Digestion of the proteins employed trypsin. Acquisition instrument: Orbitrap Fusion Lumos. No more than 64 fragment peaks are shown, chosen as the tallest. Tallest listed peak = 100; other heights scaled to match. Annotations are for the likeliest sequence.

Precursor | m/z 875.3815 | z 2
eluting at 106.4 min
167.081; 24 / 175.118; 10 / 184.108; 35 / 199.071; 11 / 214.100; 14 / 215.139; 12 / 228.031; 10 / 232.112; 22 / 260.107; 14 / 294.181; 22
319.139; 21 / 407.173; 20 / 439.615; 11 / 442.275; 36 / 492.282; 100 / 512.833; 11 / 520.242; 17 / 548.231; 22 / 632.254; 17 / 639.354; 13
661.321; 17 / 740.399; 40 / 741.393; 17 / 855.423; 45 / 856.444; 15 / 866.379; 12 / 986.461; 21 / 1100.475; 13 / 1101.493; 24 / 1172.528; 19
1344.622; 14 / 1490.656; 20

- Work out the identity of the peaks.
  a2 (232.112) | b2 (260.107) | y2 (294.181) | int. FGN (319.139) | b3 (407.173) | y4 (492.282) | b6-NH3 (632.254) | y5 (639.354) | y6 (740.399) | y7 (855.423) | p-H2O++ (866.379) | y8 (986.461) | y9 (1101.493) | y10 (1172.528) | y13 (1490.656)

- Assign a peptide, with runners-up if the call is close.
  QMFGNADMN[Deamidated]TFPTFK (0.98)

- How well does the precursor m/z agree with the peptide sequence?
  The mass error is -3.1 ppm, as the calculated m/z is 875.3842.